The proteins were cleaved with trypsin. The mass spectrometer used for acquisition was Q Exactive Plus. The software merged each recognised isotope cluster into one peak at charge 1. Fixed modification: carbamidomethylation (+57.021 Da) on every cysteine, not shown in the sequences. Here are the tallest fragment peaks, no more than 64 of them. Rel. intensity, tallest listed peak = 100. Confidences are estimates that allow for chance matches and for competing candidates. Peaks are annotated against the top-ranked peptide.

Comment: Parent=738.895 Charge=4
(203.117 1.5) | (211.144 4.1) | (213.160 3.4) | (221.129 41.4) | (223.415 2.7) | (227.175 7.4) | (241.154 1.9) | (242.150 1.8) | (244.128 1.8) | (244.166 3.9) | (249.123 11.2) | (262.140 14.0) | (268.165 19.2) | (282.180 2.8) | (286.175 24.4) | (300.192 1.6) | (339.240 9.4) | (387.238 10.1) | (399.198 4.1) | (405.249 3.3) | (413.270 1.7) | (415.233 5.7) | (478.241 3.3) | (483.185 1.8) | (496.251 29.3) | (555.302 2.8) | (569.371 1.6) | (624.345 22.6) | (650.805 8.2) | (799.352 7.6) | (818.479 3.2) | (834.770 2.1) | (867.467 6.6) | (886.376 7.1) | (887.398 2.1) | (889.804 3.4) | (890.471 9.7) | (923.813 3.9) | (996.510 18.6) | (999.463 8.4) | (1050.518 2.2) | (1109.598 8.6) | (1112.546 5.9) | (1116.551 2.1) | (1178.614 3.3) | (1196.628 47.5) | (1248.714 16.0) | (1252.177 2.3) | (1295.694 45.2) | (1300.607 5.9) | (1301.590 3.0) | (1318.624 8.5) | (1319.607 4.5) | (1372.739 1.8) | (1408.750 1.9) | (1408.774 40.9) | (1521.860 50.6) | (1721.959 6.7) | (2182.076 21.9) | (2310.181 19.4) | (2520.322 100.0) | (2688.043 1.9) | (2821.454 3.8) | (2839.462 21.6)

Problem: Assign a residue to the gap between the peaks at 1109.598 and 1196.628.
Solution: The residue matching the gap of 87.030 is serine (S), residue mass 87.032.

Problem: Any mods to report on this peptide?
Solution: Negative.

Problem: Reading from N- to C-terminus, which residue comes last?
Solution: Lysine, written K.

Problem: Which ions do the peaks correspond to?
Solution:
211.144: internal PL
213.160: internal LV
221.129: internal TF-CO
227.175: internal LL
244.128: y2-H2O
249.123: internal TF
262.140: y2
268.165: b3-H2O
282.180: internal LVS-H2O
286.175: b3
300.192: internal LVS
339.240: internal PLK
399.198: y3
415.233: b4-H2O
478.241: y4-H2O
496.251: y4
555.302: y9(2+)
624.345: y5
650.805: b12-H2O(2+)
867.467: y7
889.804: y23(3+)
996.510: y8
1109.598: y9
1116.551: b10
1178.614: y10-H2O
1196.628: y10
1295.694: y11
1300.607: b12-H2O
1301.590: b12-NH3
1318.624: b12
1408.774: y12
1521.860: y13
2182.076: y19
2310.181: y20
2520.322: y22
2821.454: y25-H2O
2839.462: y25

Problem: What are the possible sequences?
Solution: LATFPLKDDDDSLLLVSIEKDKPHDK (confident)

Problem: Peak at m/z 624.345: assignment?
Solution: It is y5 at m/z 624.345: the last 5 residues (KPHDK), charge 1+.

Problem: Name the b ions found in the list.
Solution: b3, b10 and b12.

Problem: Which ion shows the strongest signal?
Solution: The peak at m/z 2520.322 is y22: the last 22 residues (PLKDDDDSLLLVSIEKDKPHDK), charge 1+.

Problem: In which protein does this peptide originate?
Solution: Roadblock/LAMTOR2 domain-containing protein (NVIE_013800, A0A060HG61), residues 84 to 109.